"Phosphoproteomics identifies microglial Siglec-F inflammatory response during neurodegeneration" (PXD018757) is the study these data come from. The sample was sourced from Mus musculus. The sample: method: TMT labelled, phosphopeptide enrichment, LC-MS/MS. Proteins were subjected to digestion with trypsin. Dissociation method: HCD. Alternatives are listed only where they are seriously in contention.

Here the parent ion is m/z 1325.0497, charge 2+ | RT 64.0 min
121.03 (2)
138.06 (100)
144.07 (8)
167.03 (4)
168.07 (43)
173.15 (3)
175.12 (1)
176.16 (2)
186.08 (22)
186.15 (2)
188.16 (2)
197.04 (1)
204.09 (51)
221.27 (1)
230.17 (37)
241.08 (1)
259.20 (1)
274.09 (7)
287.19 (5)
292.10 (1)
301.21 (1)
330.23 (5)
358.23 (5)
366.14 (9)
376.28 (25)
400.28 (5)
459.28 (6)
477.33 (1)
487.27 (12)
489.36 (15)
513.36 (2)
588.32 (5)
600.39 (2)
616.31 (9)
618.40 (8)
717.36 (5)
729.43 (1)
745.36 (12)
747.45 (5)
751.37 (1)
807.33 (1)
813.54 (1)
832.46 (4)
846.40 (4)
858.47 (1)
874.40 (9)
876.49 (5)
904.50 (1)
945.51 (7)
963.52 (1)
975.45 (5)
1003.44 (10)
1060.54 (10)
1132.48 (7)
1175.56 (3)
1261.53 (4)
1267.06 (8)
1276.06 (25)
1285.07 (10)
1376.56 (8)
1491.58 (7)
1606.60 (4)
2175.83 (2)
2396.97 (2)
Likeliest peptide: (+229.16)-GAEEEEEEEDDDS(+79.97)EEEIK(+229.16) 99%
Modifications: a TMT 6/10/11-plex tag on the N-terminus, phosphorylation on S13 and a TMT 6/10/11-plex tag on K18
Theoretical neutral mass: 2648.0792 Da
Error: +2.1 ppm
Bond coverage: 17 of 17
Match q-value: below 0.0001
From protein: Dematin (Dmtn, Q9WV69)
Position in protein: 214-231
Stretches of unproven order: none
Assigned peaks: 230.17 whole tag | 259.20 a1 | 287.19 b1 | 330.23 a2 | 358.23 b2 | 376.28 y1 | 459.28 a3 | 487.27 b3 | 489.36 y2 | 588.32 a4 | 600.39 y3-H2O | 616.31 b4 | 618.40 y3 | 717.36 a5 | 729.43 y4-H2O | 745.36 b5 | 747.45 y4 | 846.40 a6 | 858.47 y5-H2O | 874.40 b6 | 876.49 y5 | 945.51 y6-H3PO4 | 975.45 a7 | 1003.44 b7 | 1060.54 y7-H3PO4 | 1132.48 b8 | 1175.56 y8-H3PO4 | 1261.53 b9 | 1276.06 precursor-H3PO4++ | 1376.56 b10 | 1491.58 b11 | 1606.60 b12 | 2175.83 b17-H3PO4